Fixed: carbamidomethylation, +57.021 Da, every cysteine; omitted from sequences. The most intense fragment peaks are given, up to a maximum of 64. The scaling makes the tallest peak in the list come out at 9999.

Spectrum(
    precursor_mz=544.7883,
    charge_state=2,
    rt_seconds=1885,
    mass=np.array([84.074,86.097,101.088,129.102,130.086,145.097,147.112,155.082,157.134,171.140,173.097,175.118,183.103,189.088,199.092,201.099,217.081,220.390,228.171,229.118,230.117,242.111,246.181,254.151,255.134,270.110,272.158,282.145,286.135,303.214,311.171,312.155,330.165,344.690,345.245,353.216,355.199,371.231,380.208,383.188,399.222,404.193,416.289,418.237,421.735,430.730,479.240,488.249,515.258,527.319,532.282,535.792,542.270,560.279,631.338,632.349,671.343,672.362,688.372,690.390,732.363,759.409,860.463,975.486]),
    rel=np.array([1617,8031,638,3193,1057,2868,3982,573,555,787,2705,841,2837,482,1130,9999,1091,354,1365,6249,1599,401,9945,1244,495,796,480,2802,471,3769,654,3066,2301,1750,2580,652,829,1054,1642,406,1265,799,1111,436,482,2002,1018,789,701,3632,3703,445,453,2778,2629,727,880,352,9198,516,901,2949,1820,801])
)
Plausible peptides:
1) LDTAGVNDRK | 99%
Formula: C44H77N15O17 | Calculated mass: 1087.5622 Da | Precursor mass error: -0.1 ppm | Cleavages seen: 8 of 9 | From protein: Small ribosomal subunit protein uS12 (rpsL, P0A4A7) | Location: 115-124 | Cleavage: one end was not made by the enzyme
Explained peaks:
m/z 86.097: imm(L/I)
m/z 129.102: y1-H2O
m/z 130.086: y1-NH3
m/z 147.112: y1
m/z 189.088: internal DT-CO
m/z 217.081: internal DT
m/z 229.118: b2
m/z 303.214: y2
m/z 312.155: b3-H2O
m/z 330.165: b3
m/z 344.690: y6^2
m/z 380.208: y7^2
m/z 383.188: b4-H2O
m/z 418.237: y3
m/z 430.730: y8^2
m/z 479.240: y9-H2O^2
m/z 488.249: y9^2
m/z 515.258: y4-NH3
m/z 532.282: y4
m/z 688.372: y6
m/z 759.409: y7
m/z 860.463: y8
m/z 975.486: y9

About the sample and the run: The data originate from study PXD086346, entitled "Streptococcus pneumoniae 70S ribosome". Species of origin: Streptococcus pneumoniae TIGR4. Conditions of this sample: strain: TIGR4; material: purified 70S ribosome; extract: in-gel trypsin digest, three gel slices. Protease used: trypsin. Mass spectrometer: Q Exactive HF.